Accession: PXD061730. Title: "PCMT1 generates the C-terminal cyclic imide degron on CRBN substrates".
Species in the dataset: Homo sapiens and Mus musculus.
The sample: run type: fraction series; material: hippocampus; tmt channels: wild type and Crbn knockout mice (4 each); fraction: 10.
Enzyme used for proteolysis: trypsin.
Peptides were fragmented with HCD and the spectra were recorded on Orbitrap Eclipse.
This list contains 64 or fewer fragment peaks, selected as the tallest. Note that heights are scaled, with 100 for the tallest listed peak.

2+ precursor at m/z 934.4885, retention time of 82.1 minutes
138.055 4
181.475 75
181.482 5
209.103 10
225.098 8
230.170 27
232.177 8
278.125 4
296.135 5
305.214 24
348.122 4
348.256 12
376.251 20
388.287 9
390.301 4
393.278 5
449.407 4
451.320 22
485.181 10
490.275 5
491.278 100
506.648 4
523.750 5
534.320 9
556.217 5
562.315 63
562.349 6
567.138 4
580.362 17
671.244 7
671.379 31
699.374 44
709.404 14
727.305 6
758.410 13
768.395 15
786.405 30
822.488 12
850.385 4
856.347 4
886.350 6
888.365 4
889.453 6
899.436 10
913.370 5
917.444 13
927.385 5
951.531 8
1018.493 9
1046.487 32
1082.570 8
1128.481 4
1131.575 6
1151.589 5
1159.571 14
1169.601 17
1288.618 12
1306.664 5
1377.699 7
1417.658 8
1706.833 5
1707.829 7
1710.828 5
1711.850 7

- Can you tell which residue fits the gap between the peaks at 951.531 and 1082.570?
  The distance between the peaks is 131.039, which fits the residue mass of methionine (M), 131.040.

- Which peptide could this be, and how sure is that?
  (+304.21)-ADAHSMELEEK(+304.21)
Posterior probability: 99%

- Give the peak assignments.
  [(209.103, "int AH"), (225.098, "int HS"), (278.125, "int AHS-H2O"), (296.135, "int AHS"), (305.214, "tag ion"), (348.122, "int SME"), (348.256, "a1"), (376.251, "b1"), (451.320, "y1"), (485.181, "int HSME"), (491.278, "b2"), (523.750, "b7++"), (534.320, "a3"), (562.315, "b3"), (562.349, "y2-H2O"), (580.362, "y2"), (671.379, "a4"), (699.374, "b4"), (709.404, "y3"), (758.410, "a5"), (768.395, "b5-H2O"), (786.405, "b5"), (822.488, "y4"), (889.453, "a6"), (899.436, "b6-H2O"), (917.444, "b6"), (951.531, "y5"), (1018.493, "a7"), (1046.487, "b7"), (1082.570, "y6"), (1131.575, "a8"), (1151.589, "y7-H2O"), (1159.571, "b8"), (1169.601, "y7"), (1288.618, "b9"), (1306.664, "y8"), (1377.699, "y9"), (1417.658, "b10")]